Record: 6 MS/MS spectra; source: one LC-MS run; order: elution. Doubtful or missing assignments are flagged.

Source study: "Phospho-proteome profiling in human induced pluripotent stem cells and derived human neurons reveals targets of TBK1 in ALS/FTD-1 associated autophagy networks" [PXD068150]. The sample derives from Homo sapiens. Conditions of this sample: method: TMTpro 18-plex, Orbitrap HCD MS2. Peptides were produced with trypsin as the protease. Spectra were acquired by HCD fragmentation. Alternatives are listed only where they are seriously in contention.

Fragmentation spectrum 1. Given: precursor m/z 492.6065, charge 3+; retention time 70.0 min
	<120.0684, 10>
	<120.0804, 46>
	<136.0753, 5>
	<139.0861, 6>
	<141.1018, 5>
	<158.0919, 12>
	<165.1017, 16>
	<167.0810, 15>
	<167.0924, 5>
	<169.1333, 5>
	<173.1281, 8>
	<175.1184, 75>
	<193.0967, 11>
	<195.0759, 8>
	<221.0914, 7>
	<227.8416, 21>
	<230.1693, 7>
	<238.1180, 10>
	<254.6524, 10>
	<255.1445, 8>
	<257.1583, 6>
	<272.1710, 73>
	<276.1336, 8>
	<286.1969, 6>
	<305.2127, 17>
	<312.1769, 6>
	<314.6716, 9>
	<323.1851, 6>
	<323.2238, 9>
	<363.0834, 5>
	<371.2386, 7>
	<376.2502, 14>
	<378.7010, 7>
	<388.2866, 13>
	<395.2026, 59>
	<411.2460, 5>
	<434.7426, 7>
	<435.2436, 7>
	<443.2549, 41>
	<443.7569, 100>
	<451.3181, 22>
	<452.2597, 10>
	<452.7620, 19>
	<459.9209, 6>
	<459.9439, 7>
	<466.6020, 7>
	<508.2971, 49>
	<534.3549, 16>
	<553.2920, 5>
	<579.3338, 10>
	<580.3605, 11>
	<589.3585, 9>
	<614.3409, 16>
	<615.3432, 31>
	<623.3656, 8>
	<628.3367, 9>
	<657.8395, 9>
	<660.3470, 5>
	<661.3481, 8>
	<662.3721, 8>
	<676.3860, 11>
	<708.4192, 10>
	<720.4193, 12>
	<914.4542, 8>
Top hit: [TMTpro]-AHDQPGDK[TMTpro]
Assignment confidence: very likely
Mods: a TMTpro tag on the N-terminus and a TMTpro tag on K8
Elemental formula: C51[13C]14H104N14[15N]4O20
Mass error: -3.3 ppm
Intensity explained: 11%
Backbone bonds with an ion: 6 of 7
Protein's organism: Homo sapiens
Identified fragments:
ion	m/z
y1+ +K[TMTpro]	451.3181
y3+ +GD	623.3656
y4+ +P	720.4193
b1+ +[TMTpro]-A	376.2502
b2++ +H	257.1583
b3+ +D	628.3367
b3++	314.6716
b4++ +Q	378.7010
tag ion	305.2127

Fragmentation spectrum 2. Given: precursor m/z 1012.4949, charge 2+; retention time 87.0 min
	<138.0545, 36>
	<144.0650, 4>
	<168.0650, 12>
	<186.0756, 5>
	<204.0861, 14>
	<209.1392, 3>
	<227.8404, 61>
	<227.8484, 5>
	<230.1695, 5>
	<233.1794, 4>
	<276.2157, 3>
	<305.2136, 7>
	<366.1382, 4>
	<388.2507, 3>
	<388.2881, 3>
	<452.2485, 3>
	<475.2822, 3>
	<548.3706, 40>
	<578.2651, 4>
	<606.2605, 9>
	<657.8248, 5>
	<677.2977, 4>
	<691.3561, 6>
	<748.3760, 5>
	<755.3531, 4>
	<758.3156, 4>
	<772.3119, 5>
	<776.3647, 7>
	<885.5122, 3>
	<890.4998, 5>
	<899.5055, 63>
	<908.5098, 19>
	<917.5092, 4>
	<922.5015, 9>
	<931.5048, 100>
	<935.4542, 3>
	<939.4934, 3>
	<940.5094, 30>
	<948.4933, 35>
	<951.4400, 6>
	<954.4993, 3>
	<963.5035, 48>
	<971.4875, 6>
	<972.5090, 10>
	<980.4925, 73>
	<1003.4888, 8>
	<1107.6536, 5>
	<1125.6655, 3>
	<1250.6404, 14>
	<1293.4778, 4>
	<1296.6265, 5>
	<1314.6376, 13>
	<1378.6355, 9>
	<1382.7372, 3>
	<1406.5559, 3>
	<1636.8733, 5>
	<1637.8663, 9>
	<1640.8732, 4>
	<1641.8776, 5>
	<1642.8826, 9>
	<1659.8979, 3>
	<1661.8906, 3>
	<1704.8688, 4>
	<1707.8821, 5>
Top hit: [TMTpro]-M[Oxidation]SSEGPPRM[Oxidation]S[Phospho]PK[TMTpro]
Assignment confidence: very likely
Mods: a TMTpro tag on the N-terminus, oxidation on M1, oxidation on M9, phosphorylation on S10 and a TMTpro tag on K12
Elemental formula: C69[13C]14H141N18[15N]4O29PS2
Mass error: -0.6 ppm
Intensity explained: 26%
Backbone bonds with an ion: 3 of 11
Protein's organism: Homo sapiens
Identified fragments:
ion	m/z
y2+ +PK[TMTpro]	548.3706
b1+ +[TMTpro]-M[Oxidation]	452.2485
b4+ +SSE	755.3531
b2-CH4SO+	475.2822
b4-CH4SO+	691.3561
b5-CH4SO+	748.3760
b10-H3PO4+	1378.6355
prec-H3PO4++	963.5035
prec-CH4SO++	980.4925
prec-H2O++	1003.4888
tag ion	305.2136

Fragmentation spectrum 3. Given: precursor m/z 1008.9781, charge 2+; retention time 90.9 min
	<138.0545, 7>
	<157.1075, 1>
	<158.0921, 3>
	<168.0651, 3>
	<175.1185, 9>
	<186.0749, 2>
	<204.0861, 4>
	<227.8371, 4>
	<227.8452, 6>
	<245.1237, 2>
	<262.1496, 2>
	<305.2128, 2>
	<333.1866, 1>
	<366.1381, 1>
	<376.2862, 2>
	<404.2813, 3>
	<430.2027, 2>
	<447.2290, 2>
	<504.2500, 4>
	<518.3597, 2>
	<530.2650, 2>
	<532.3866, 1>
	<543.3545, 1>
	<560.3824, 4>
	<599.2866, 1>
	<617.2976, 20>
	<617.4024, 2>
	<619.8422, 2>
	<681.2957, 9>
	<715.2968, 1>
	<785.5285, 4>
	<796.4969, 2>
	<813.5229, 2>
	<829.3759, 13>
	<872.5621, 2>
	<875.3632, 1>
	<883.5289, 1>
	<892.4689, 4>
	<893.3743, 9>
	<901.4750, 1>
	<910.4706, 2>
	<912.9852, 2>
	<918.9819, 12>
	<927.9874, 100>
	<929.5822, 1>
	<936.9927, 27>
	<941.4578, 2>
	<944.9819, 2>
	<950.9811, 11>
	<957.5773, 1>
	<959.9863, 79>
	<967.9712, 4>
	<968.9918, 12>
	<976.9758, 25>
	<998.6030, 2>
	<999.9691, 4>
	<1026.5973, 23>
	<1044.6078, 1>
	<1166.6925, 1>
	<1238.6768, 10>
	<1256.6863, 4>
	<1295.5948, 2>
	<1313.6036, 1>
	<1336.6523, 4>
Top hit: [TMTpro]-VRGPVSGS[Phospho]PDSM[Oxidation]NASR
Assignment confidence: near certain
Mods: a TMTpro tag on the N-terminus, phosphorylation on S8 and oxidation on M12
Elemental formula: C72[13C]7H135N24[15N]2O31PS
Mass error: -0.2 ppm
Intensity explained: 52%
Backbone bonds with an ion: 11 of 15
Protein's organism: Homo sapiens
Identified fragments:
ion	m/z
y1+ +R	175.1185
y2+ +S	262.1496
y3+ +A	333.1866
y4+ +N	447.2290
y6+ +SM[Oxidation]	681.2957
y8+ +PD	893.3743
b1+ +[TMTpro]-V	404.2813
b2+ +R	560.3824
b3+ +G	617.4024
b5+ +PV	813.5229
b7+ +SG	957.5773
b10+ +S[Phospho]PD	1336.6523
y1-H2O+	157.1075
y1-NH3+	158.0921
y2-NH3+	245.1237
y4-NH3+	430.2027
y5-CH4SO+	530.2650
y6-CH4SO+	617.2976
y8-CH4SO+	829.3759
y8-H2O+	875.3632
b2-NH3+	543.3545
b5-NH3+	796.4969
b6-NH3+	883.5289
b8-H3PO4+	1026.5973
b10-H3PO4+	1238.6768
b10-H3PO4++	619.8422
a1+	376.2862
a2+	532.3866
a5+	785.5285
a7+	929.5822
prec-H3PO4++	959.9863
prec-CH4SO++	976.9758
prec-H2O++	999.9691
tag ion	305.2128

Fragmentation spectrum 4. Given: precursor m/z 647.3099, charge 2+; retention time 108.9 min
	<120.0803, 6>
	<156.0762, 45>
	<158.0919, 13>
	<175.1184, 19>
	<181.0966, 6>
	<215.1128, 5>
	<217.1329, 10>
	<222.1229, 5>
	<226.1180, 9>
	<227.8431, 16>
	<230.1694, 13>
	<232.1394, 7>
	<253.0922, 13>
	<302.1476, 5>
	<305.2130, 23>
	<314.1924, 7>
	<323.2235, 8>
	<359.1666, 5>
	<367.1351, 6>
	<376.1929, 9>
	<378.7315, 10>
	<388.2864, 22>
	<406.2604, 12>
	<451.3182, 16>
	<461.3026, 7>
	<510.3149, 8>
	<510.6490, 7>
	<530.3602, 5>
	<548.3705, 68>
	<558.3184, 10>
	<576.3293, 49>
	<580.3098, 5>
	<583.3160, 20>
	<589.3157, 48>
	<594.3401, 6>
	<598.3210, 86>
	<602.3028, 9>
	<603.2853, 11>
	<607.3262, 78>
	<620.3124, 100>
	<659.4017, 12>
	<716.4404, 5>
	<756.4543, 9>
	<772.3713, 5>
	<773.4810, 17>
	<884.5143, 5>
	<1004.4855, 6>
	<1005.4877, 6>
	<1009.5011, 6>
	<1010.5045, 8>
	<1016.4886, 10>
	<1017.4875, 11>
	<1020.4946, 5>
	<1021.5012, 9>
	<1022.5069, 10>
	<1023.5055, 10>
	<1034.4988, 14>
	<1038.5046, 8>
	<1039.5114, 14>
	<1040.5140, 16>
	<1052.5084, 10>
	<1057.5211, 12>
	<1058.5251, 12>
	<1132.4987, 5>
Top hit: [TMTpro]-TST[Phospho]PFGSGR
Assignment confidence: likely
Also possible: [TMTpro]-TS[Phospho]TPFGSGR [long shot]
Protein's organism: Homo sapiens
Identified fragments (first sequence):
ion	m/z
y1+ +R	175.1184
y2+ +G	232.1394
y4+ +GS	376.1929
y6+ +PF	620.3124
b1+ +[TMTpro]-T	406.2604
y1-NH3+	158.0919
y2-NH3+	215.1128
y3-NH3+	302.1476
y4-NH3+	359.1666
y6-H2O+	602.3028
y6-NH3+	603.2853
b3-H3PO4+	576.3293
prec-H3PO4++	598.3210
imm(F)	120.0803
tag ion	305.2130

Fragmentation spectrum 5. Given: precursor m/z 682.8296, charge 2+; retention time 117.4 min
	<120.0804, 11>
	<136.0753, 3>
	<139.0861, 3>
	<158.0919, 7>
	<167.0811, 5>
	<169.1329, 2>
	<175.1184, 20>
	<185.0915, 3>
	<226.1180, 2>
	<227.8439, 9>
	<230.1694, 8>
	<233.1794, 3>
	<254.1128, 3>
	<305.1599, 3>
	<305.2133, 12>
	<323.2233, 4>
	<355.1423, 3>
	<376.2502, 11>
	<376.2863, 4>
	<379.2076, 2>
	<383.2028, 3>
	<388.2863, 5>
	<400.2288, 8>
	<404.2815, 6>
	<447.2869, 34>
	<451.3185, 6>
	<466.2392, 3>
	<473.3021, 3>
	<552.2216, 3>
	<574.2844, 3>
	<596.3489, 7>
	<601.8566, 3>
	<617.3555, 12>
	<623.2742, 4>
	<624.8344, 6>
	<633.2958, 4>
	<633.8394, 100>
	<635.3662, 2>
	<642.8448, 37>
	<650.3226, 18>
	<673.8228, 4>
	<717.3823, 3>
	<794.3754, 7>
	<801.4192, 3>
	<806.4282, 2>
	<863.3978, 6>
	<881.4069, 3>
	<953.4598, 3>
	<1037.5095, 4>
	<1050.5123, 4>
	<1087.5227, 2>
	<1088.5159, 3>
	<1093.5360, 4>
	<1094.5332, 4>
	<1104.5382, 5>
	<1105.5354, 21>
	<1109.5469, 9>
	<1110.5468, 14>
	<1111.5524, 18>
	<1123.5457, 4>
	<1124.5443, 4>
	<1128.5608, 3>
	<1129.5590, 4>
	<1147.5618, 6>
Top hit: [TMTpro]-VS[Phospho]GSPSSGFR
Assignment confidence: very likely
Also possible: [TMTpro]-VSGS[Phospho]PSSGFR [long shot]
Mods: a TMTpro tag on the N-terminus and phosphorylation on S2
Elemental formula: C49[13C]7H91N14[15N]2O21P
Mass error: -0.8 ppm
Intensity explained: 44%
Backbone bonds with an ion: 6 of 9
Protein's organism: Homo sapiens
Identified fragments (first sequence):
ion	m/z
y1+ +R	175.1184
y3+ +GF	379.2076
y4+ +S	466.2392
y6+ +PS	650.3226
y8+ +GS	794.3754
b1+ +[TMTpro]-V	404.2815
y1-NH3+	158.0919
y2-NH3+	305.1599
y6-NH3+	633.2958
y9-H3PO4+	863.3978
b2-H3PO4+	473.3021
b4-H3PO4+	617.3555
b6-H2O+	881.4069
a1+	376.2863
prec-H3PO4++	633.8394
prec-H2O++	673.8228
internal SP-H2O	167.0811
internal SP	185.0915
imm(F)	120.0804
tag ion	305.2133

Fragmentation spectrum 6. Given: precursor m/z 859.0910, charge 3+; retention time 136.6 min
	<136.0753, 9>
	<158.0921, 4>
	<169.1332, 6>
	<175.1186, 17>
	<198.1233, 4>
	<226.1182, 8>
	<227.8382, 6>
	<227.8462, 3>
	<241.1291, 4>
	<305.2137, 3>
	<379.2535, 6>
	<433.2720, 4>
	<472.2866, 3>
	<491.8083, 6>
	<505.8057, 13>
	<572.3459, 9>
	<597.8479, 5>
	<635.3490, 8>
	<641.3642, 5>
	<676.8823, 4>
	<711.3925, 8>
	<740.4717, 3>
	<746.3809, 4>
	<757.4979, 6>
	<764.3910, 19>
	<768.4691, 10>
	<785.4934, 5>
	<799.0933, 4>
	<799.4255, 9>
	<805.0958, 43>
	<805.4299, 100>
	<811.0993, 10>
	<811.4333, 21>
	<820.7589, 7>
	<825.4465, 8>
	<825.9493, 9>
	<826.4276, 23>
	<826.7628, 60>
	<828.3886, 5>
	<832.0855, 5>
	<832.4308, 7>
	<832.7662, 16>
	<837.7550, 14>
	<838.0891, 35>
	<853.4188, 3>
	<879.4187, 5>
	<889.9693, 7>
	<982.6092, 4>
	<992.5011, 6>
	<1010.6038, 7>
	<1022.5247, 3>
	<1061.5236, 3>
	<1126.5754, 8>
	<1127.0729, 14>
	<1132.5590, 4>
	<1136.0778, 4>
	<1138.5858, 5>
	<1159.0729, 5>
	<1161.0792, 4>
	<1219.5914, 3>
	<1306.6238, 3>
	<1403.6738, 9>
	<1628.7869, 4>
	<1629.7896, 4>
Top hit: [TMTpro]-QRPVPQPSSAS[Phospho]LDEYTLM[Oxidation]R
Assignment confidence: near certain
Mods: a TMTpro tag on the N-terminus, phosphorylation on S11 and oxidation on M18
Elemental formula: C101[13C]7H177N28[15N]2O38PS
Mass error: +1.5 ppm
Intensity explained: 48%
Backbone bonds with an ion: 8 of 18
Protein's organism: Homo sapiens
Identified fragments:
ion	m/z
y1+ +R	175.1186
y6+	828.3886
b1+ +[TMTpro]-Q	433.2720
b4+ +RPV	785.4934
b6+ +PQ	1010.6038
b6++	505.8057
b8++ +PS	597.8479
b9++ +S	641.3642
b10++ +A	676.8823
y1-NH3+	158.0921
y4-CH4SO+	472.2866
y5-CH4SO+	635.3490
y6-CH4SO+	764.3910
y7-CH4SO+	879.4187
y8-CH4SO+	992.5011
b2-NH3+	572.3459
b4-NH3+	768.4691
b11-H3PO4++	711.3925
b13-H3PO4++	825.4465
b14-H3PO4++	889.9693
a4+	757.4979
a6+	982.6092
prec-H3PO4+++	826.4276
prec-CH4SO+++	837.7550
prec-NH3+++	853.4188
imm(Y)	136.0753
tag ion	305.2137
b13-H3PO4++ 13C	825.9493
prec-H3PO4+++ 13C	826.7628
prec-CH4SO+++ 13C	838.0891